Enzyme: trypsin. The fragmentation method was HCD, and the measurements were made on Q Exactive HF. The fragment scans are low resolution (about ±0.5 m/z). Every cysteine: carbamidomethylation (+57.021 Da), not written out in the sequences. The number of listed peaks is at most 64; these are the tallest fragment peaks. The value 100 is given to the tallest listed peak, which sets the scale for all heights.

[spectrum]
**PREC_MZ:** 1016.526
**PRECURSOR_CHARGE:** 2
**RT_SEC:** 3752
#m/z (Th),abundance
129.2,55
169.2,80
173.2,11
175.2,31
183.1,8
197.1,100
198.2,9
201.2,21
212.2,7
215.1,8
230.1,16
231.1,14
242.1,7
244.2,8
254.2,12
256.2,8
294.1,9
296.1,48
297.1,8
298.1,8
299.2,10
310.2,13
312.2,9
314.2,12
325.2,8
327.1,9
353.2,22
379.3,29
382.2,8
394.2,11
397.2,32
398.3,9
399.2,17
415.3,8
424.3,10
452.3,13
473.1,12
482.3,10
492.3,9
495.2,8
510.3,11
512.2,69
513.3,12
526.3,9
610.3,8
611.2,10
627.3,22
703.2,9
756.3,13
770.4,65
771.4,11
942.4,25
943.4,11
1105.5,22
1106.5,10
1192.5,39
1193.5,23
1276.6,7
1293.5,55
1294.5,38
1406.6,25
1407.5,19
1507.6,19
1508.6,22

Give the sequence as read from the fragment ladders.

The uncharged mass of the precursor at m/z 1016.526 (2+) is 2031.037 Da.

y ions read from the C-terminal end; the starting point is water plus a proton (19.018):
y1 175.2: +156.2 = R
y2 312.2: +137.0 = H
y3 399.2: +87.0 = S
y4 512.2: +113.0 = L/I
y5 627.3: +115.1 = D
y6 756.3: +129.0 = E
y7 942.4: +186.1 = W
y8 1105.5: +163.1 = Y
y9 1192.5: +87.0 = S
y10 1293.5: +101.0 = T
y11 1406.6: +113.1 = L/I
y12 1507.6: +101.0 = T
End of the y ladder to MH+: 524.4 = a gap of unknown composition

Here is the b series, read from the N-terminus and starting from a proton (1.007):
b2 230.1: +229.1 = a gap, perhaps D + N, or K/Q + T
b3 327.1: +97.0 = P

Joining the ladders at b 327.1 and y 1507.6: 198.4 = a gap, perhaps P + T, or V + V

Putting the steps together: [229.1 Da]P[198.4 Da]TLTSYWEDLSHR. This is not a full sequence. Mass does not tell L from I, so L stands for either.

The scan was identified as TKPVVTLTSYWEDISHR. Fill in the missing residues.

229.1 Da is TK, whose residues add up to 229.143.
198.4 Da is VV, whose residues add up to 198.137.
The whole peptide comes to 2031.043 Da, against 2031.037 measured.

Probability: 99%
Annotation:
* 512.2 = y4
* 1293.5 = y10
* 1192.5 = y9
* 1294.5 = y10 isotope
* 175.2 = y1
* 942.4 = y7
* 1406.6 = y11
* 1193.5 = y9 isotope
* 1508.6 = y12 isotope
* 627.3 = y5
* 1105.5 = y8
* 1507.6 = y12
* 1407.5 = y11 isotope
* 399.2 = y3
* 230.1 = b2
* 756.3 = y6
* 310.2 = b3-NH3
* 513.3 = y4 isotope
* 943.4 = y7 isotope
* 1106.5 = y8 isotope
* 299.2 = a3
* 312.2 = y2
* 294.1 = y2-H2O
* 327.1 = b3
* 382.2 = y3-NH3
* 610.3 = y5-NH3
* 495.2 = y4-NH3
* 212.2 = b2-H2O